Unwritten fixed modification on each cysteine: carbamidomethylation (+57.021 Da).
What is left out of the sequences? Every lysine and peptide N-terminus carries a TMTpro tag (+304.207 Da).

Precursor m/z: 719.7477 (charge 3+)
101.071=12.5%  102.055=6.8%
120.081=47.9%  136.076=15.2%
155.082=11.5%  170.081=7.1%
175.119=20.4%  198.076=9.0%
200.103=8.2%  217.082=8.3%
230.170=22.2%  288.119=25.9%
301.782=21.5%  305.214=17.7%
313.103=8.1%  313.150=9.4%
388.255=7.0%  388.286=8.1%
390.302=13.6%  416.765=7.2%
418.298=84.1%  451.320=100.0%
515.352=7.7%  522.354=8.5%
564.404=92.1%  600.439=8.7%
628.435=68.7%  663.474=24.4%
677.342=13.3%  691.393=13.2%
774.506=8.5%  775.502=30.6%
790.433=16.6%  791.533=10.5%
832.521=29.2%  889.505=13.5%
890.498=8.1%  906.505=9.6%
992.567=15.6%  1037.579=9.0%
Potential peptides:
1. LPLFGCTDSAQVLK (near certain)
Theoretical neutral mass: 2156.2161 Da
Precursor error: +2.4 ppm
Explained intensity: 67%
Bonds covered: 9 of 13
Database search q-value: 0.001
Neutral mass: 2156.221 Da
Residues whose order the peaks leave open: C6-A10
Matched peaks: 101.071 (Q immonium), 120.081 (F immonium), 200.103 (int. AQ), 217.082 (int. TD), 305.214 (intact tag), 390.302 (a1), 418.298 (b1), 451.320 (y1), 515.352 (b2), 564.404 (y2), 600.439 (a3), 628.435 (b3), 663.474 (y3), 774.506 (y4-NH3), 775.502 (b4), 791.533 (y4), 832.521 (b5)

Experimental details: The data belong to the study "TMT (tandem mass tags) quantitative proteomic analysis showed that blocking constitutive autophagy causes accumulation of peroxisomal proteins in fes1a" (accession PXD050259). Origin (species): Arabidopsis thaliana. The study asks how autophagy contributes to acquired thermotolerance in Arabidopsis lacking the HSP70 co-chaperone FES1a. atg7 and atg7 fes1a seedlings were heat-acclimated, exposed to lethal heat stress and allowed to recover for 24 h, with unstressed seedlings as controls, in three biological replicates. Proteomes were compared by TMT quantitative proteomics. The enzyme used for digestion was trypsin. Acquisition: HCD on Q Exactive HF.